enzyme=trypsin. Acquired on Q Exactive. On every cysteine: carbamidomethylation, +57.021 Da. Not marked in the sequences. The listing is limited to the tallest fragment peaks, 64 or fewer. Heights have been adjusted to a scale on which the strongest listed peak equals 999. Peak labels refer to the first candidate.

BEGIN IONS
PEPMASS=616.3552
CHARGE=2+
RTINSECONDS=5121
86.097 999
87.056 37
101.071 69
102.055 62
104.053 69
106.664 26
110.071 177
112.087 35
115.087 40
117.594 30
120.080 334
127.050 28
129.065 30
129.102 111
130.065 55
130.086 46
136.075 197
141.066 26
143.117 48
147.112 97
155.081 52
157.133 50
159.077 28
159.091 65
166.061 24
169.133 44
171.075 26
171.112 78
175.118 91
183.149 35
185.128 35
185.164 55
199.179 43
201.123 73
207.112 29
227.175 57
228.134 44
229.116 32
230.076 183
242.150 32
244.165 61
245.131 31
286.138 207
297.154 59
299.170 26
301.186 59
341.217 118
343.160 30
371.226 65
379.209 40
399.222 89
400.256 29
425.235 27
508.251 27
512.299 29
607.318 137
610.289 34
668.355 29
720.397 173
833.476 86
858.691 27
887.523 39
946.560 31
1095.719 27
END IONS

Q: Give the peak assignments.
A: {"imm. L/I": 86.097, "imm. E": 102.055, "imm. R-NH3": 112.087, "imm. F": 120.080, "a2": 143.117, "b2": 171.112, "y1": 175.118, "int LL-CO": 199.179, "int DL-CO": 201.123, "int LL": 227.175, "int DL": 229.116, "b3": 286.138, "a4": 371.226, "y3": 379.209, "b4": 399.222, "y4": 508.251, "b5": 512.299, "y5": 607.318, "y6": 720.397, "y7": 833.476, "y8": 946.560}

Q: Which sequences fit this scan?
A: {"IGDLLIVEFGR": "99%"}

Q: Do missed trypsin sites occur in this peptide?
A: No site was missed.